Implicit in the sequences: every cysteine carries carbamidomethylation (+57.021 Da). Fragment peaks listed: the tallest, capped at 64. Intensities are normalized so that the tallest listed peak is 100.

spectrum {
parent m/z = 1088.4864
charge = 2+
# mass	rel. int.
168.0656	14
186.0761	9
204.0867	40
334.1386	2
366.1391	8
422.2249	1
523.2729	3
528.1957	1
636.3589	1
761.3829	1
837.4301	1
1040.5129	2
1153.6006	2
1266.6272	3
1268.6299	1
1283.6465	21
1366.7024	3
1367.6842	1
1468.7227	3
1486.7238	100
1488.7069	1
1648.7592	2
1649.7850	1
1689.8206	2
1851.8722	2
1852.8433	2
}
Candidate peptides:
- AFDISN(HexNAc2Hex3)LTSSTK (0.90)
Mods: an N-glycan of composition HexNAc2Hex3 on N6
Calculated monoisotopic mass: 2174.9577 Da
Intensity explained: 91%
Bond coverage: 5 of 11
Protein's organism: Sordaria macrospora
Neutral mass: 2174.958 Da
Order taken from the database: A1-D3, S5-N6, S9-K12
Annotation:
| m/z | ion |
|---|---|
| 1486.7238 | Y1 |
| 204.0867 | oxonium HexNAc |
| 1283.6465 | Y0 |
| 168.0656 | oxonium HexNAc-2H2O |
| 186.0761 | oxonium HexNAc-H2O |
| 366.1391 | oxonium HexHexNAc |
| 523.2729 | y5 |
| 1851.8722 | Y3 |
| 334.1386 | b3 |
| 1689.8206 | Y2 |
| 761.3829 | b7 |
| 528.1957 | oxonium Hex2HexNAc |
| 422.2249 | y4 |
| 837.4301 | y8 |
| 636.3589 | y6 |

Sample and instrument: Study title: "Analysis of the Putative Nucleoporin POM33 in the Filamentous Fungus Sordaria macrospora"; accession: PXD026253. The sample is from Sordaria macrospora. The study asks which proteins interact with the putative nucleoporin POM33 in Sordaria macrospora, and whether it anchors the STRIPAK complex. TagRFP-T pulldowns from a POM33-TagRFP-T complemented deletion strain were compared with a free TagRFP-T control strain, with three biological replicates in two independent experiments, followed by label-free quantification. The sample: material: mycelium; medium: biomalt maize medium (BMM), liquid; time: 3 days growth; extract: anti-TagRFP-T pulldown, in-gel tryptic digest. The protein sample was treated with trypsin for digestion. Instrument | Q Exactive HF. Processing: isotope clusters collapsed and converted to charge 1; other peaks left as measured.